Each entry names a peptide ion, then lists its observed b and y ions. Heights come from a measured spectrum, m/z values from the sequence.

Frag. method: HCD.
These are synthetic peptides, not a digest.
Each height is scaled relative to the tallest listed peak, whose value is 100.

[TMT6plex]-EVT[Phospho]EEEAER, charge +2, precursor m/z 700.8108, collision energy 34
(175.119 100.0) = y1
(304.162 7.0) = y2
(359.213 55.0) = b1
(375.199 62.0) = y3
(458.281 35.0) = b2
(504.241 44.0) = y4
(633.284 37.0) = y5
(762.326 65.0) = y6
(897.380 14.0) = b5
(1026.423 14.0) = b6
(1097.460 7.0) = b7
(1226.503 7.0) = b8

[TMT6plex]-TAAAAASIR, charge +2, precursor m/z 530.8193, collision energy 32
(175.119 100.0) = y1
(288.203 9.0) = y2
(331.218 25.0) = b1
(402.255 18.0) = b2
(473.292 17.0) = b3
(517.309 12.0) = y5
(544.329 35.0) = b4
(588.346 20.0) = y6
(615.366 64.0) = b5
(659.383 32.0) = y7
(686.403 55.0) = b6
(730.421 64.0) = y8
(773.435 99.0) = b7

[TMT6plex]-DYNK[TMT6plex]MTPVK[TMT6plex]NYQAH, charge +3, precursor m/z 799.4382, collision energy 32
(156.077 100.0) = y1
(227.114 39.5) = y2
(345.197 19.7) = b1
(355.172 6.6) = y3
(490.284 13.2) = b4^2+
(508.260 5.3) = b2
(518.236 3.9) = y4
(555.805 30.3) = b5^2+
(593.333 13.2) = y8^2+
(606.328 61.9) = b6^2+
(622.303 2.6) = b3
(632.279 6.6) = y5
(643.856 2.6) = y9^2+
(704.389 10.5) = b8^2+
(883.018 13.2) = b9^2+
(888.006 5.3) = y11^2+
(940.039 15.8) = b10^2+
(945.027 5.3) = y12^2+
(989.537 5.3) = y6
(1021.571 14.5) = b11^2+
(1026.559 13.2) = y13^2+
(1085.600 35.5) = b12^2+
(1110.602 3.9) = b5
(1121.119 93.4) = b13^2+
(1185.658 30.3) = y8
(1211.649 6.6) = b6
(1286.705 5.3) = y9

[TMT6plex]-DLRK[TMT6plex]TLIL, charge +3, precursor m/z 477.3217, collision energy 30
(132.102 2.0) = y1
(245.186 2.0) = y2
(307.695 1.0) = b3^2+
(345.197 57.0) = b1
(486.842 7.0) = y6^2+
(543.384 100.0) = y7^2+
(593.390 1.0) = b6^2+

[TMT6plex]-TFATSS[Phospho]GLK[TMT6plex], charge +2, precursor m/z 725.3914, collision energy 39
(331.218 64.0) = b1
(376.276 100.0) = y1
(478.286 51.0) = b2
(489.360 11.0) = y2
(546.381 28.0) = y3
(549.323 47.0) = b3
(650.371 38.0) = b4
(737.403 11.0) = b5

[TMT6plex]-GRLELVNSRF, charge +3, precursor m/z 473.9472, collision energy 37
(166.086 19.7) = y1
(222.150 50.7) = b2^2+
(278.692 4.2) = b3^2+
(287.192 4.2) = b1
(343.213 78.9) = b4^2+
(399.755 31.0) = b5^2+
(409.219 16.9) = y3
(449.290 47.9) = b6^2+
(506.311 80.3) = b7^2+
(523.262 97.2) = y4
(549.827 56.3) = b8^2+
(622.331 100.0) = y5
(685.419 7.0) = b4
(735.415 71.8) = y6
(798.503 9.9) = b5
(864.457 23.9) = y7
(977.541 22.5) = y8

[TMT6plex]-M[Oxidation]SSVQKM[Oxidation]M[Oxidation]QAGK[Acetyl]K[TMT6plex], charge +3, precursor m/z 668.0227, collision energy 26
(376.276 41.0) = y1
(401.753 4.0) = y5^2+
(453.749 11.0) = b6^2+
(475.271 7.0) = y6^2+
(527.267 10.0) = b7^2+
(546.381 15.0) = y2
(548.788 12.0) = y7^2+
(600.785 15.0) = b8^2+
(603.403 100.0) = y3
(664.814 27.0) = b9^2+
(674.440 61.0) = y4
(700.333 44.0) = b10^2+
(802.498 17.0) = y5
(813.896 6.0) = b12^2+
(906.492 6.0) = b6
(949.534 6.0) = y6
(1053.527 4.0) = b7
(1096.569 5.0) = y7

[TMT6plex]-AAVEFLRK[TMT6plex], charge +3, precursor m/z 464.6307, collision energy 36
(266.692 4.0) = y2^2+
(301.207 19.0) = b1
(323.234 5.0) = y3^2+
(372.244 45.0) = b2
(376.276 56.0) = y1
(396.768 55.0) = y4^2+
(461.290 4.0) = y5^2+
(471.313 52.0) = b3
(508.808 9.0) = b7^2+
(510.824 5.0) = y6^2+
(532.377 3.0) = y2
(546.342 18.0) = y7^2+
(600.355 100.0) = b4
(645.461 2.0) = y3
(747.424 37.0) = b5
(860.508 9.0) = b6
(921.572 4.0) = y5
(1091.677 3.0) = y7

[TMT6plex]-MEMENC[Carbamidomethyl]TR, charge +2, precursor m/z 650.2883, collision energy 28
(175.119 57.0) = y1
(276.167 10.0) = y2
(361.211 50.0) = b1
(436.197 11.0) = y3
(490.253 69.0) = b2
(550.240 92.0) = y4
(621.294 37.0) = b3
(679.283 20.0) = y5
(750.336 100.0) = b4
(810.323 56.0) = y6
(864.379 41.0) = b5
(939.366 58.0) = y7
(1024.410 39.0) = b6